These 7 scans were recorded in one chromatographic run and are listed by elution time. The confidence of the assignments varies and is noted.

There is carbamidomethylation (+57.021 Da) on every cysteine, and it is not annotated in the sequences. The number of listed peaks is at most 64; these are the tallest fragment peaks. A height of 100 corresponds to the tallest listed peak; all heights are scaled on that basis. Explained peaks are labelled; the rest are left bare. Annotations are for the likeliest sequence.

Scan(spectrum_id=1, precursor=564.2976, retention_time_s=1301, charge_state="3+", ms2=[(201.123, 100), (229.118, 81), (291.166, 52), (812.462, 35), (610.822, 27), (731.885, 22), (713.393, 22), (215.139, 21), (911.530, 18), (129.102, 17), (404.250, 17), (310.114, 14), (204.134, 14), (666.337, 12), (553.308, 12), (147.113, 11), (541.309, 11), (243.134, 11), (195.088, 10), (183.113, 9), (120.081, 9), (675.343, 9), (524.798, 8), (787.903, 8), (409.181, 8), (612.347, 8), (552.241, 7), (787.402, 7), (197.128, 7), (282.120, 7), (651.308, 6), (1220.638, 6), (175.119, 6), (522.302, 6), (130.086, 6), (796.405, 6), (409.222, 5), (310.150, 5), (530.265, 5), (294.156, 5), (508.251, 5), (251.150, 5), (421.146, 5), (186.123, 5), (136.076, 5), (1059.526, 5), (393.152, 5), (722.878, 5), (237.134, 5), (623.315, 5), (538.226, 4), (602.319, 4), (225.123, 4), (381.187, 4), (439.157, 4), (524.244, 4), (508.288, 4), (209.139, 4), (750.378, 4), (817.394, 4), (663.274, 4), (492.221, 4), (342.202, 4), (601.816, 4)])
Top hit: unknown

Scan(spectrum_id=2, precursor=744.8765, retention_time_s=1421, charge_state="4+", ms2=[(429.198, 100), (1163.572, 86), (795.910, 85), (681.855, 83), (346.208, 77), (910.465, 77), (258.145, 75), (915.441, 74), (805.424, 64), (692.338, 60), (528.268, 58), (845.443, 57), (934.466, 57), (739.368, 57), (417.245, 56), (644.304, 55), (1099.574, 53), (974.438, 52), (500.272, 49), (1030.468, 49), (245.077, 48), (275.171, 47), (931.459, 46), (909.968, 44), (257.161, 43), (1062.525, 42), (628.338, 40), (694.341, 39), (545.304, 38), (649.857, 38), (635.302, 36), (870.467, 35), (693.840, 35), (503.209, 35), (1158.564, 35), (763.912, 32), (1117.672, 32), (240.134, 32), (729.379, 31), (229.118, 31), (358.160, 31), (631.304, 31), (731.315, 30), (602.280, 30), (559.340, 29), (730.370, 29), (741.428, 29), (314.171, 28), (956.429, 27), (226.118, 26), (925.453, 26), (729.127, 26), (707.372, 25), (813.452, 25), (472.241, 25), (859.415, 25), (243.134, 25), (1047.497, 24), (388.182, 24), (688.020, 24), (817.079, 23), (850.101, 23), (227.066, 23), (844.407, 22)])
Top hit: unassigned

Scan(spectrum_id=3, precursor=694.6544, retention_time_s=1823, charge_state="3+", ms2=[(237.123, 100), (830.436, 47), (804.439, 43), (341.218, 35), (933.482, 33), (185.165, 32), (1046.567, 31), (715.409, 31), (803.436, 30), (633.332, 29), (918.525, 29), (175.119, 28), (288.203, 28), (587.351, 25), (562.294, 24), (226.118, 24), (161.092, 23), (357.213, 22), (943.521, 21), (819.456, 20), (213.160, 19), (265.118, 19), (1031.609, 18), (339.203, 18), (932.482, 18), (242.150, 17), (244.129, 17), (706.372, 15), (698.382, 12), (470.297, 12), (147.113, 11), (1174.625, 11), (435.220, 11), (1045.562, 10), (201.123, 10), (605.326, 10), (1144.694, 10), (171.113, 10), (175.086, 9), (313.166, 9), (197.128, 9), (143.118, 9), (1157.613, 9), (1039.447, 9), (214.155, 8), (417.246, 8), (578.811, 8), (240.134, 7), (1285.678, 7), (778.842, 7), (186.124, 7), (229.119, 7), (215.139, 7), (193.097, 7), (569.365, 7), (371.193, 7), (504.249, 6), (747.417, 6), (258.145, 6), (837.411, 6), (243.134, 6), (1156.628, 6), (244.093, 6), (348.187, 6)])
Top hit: no confident match
Part of the spectrum fits: VIQLEGIAGTSAAR (2+), giving 175.12 y1; 213.16 b2; 341.22 b3; 562.29 y6; 633.33 y7; 803.44 y9; 932.48 y10; 1045.56 y11

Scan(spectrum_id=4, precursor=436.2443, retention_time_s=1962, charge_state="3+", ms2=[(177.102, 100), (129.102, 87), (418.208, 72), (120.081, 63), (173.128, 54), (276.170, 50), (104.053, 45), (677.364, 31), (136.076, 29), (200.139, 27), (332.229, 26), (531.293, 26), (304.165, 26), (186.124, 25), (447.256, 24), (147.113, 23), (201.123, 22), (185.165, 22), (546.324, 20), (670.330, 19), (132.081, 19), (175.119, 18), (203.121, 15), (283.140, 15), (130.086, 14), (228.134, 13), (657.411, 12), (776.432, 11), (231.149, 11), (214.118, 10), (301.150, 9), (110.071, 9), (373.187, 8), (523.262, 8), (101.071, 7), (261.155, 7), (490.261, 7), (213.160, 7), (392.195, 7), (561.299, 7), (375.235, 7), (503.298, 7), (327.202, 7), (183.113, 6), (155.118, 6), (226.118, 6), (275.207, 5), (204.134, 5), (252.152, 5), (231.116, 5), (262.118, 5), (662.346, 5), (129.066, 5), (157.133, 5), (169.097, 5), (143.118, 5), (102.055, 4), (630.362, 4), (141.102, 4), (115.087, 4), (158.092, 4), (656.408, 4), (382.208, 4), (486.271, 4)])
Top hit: no peptide assigned

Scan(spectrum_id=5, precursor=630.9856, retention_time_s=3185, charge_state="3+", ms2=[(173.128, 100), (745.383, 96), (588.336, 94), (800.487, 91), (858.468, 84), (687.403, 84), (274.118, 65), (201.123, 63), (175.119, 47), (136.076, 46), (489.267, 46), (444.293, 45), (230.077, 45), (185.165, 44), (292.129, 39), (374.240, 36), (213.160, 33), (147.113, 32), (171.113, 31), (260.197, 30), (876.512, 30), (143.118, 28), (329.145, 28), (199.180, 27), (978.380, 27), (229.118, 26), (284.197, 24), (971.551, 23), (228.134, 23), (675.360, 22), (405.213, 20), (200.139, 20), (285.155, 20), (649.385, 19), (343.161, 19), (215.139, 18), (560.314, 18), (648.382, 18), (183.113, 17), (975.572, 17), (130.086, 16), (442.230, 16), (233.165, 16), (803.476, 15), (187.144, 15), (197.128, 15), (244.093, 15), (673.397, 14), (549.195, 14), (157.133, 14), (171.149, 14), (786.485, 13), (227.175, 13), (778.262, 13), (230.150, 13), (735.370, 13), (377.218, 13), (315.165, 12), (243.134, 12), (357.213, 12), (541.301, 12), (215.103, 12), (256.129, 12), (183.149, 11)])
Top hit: no reliable match

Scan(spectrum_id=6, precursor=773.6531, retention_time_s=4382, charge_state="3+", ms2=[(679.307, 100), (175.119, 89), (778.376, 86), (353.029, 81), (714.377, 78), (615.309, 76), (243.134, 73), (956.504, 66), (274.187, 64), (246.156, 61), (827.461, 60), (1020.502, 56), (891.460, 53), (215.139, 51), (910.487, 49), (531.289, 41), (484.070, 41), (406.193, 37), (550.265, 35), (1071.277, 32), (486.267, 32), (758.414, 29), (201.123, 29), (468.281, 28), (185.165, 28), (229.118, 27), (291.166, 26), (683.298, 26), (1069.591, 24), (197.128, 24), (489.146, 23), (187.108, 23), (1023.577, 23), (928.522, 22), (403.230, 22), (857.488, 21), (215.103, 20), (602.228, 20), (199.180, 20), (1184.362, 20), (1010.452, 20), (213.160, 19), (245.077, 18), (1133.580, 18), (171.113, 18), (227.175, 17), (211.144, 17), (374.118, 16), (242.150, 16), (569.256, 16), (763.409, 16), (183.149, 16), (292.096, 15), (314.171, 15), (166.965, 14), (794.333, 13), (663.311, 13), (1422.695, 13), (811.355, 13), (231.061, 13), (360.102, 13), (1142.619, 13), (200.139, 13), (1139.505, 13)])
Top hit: no peptide assigned

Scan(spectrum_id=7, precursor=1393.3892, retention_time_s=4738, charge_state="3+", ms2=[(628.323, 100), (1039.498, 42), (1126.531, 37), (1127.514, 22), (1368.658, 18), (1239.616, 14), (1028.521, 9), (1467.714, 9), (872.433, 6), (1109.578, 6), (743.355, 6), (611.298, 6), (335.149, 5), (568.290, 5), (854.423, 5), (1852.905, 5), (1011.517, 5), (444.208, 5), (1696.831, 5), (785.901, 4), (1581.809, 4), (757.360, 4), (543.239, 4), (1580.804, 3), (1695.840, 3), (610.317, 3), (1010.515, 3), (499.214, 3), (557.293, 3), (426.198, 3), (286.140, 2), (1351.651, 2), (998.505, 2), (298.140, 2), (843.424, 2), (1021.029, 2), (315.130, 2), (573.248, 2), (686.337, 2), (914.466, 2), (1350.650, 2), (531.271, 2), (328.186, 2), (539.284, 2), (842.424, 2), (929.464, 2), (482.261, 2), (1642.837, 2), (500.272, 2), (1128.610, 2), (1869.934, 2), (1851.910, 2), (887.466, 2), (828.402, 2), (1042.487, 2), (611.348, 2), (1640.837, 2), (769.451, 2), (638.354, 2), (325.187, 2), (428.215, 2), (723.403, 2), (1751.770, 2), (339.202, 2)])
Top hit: none found

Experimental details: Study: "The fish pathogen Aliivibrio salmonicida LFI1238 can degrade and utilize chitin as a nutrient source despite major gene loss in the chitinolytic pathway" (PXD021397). The sample was prepared from Aliivibrio salmonicida LFI1238. The study tests whether the fish pathogen Aliivibrio salmonicida LFI1238 can degrade and use chitin despite gene decay in its chitinolytic pathway. Proteomics was done on cultures grown on beta-chitin as the sole carbon source, split into supernatant, cell pellet and substrate-bound fractions, to detect the chitinase and lytic polysaccharide monooxygenases. Cultures in minimal medium with 1% beta-chitin harvested at mid-exponential phase; supernatant, pellet and chitin-bound fractions; BugBuster lysis, TCA precipitation, short SDS-gel cleanup, in-gel trypsin digestion, C18 ZipTip; label-free LC-MS/MS on Q Exactive. The sample: strain: LFI1238; medium: minimal medium with 1% beta-chitin as sole carbon source; time: mid-exponential phase. Proteolytic enzyme: trypsin. The instrument in this experiment was Q Exactive; ions were fragmented by HCD.